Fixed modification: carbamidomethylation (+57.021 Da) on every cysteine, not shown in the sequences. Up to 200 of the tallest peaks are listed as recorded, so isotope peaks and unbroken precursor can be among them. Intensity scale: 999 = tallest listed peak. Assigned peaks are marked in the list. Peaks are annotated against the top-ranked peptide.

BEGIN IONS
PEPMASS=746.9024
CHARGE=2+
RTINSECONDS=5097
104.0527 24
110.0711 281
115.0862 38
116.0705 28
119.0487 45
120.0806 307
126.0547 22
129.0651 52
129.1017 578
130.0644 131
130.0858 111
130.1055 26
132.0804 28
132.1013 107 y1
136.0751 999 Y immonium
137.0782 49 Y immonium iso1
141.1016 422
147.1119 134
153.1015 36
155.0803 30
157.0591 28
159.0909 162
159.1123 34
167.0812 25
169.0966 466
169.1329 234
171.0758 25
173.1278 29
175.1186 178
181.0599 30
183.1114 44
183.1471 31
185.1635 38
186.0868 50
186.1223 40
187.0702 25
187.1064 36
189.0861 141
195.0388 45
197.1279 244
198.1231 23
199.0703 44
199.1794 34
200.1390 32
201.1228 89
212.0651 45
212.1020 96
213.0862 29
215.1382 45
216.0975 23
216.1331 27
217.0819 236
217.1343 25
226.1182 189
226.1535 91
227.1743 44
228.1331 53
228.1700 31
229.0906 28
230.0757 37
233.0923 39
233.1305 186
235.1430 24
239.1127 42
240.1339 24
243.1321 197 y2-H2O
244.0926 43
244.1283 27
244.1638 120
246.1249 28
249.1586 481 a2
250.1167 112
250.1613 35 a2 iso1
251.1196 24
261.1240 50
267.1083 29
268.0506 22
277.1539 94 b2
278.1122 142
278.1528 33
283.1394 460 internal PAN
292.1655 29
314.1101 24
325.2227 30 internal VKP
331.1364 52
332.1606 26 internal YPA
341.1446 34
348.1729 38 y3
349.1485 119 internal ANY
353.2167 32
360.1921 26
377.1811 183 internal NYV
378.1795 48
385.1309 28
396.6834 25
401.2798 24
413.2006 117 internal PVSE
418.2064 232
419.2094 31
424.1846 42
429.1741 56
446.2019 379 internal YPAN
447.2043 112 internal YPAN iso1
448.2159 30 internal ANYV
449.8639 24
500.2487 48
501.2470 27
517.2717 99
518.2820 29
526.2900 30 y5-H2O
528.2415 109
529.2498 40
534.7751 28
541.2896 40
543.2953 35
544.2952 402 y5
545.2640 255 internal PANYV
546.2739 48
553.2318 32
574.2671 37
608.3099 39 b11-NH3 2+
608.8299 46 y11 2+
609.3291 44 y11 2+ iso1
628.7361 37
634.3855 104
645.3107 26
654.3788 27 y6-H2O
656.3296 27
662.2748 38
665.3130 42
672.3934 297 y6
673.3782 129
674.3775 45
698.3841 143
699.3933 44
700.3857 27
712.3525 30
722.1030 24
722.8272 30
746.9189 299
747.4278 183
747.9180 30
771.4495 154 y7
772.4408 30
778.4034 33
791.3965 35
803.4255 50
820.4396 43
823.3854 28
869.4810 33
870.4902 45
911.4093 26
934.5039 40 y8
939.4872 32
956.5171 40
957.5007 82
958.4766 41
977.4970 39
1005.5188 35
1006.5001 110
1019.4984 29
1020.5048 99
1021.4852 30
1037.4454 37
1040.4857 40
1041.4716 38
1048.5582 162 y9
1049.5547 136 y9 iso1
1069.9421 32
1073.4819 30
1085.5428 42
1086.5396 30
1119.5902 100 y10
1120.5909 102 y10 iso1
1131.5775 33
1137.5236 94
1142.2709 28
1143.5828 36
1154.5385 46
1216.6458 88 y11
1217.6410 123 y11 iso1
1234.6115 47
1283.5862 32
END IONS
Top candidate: LYPANYVKPVSEL
Match probability: 99%
Modified residues: none | Formula: C71H109N15O20 | Explained intensity: 35% | Protein's organism: Mytilus edulis | Order not fixed by the main ion series: L1-Y2, P9-V10, S11-E12

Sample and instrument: Source species: Mytilus edulis. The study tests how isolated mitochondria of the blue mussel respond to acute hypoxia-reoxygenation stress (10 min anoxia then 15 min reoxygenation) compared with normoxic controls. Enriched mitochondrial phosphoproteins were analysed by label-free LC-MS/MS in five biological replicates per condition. The sample: material: digestive gland mitochondria; extract: phosphoprotein enrichment; treatment: hypoxia-reoxygenation (10 min anoxia, 15 min reoxygenation). Digested with trypsin. Spectra from Q Exactive.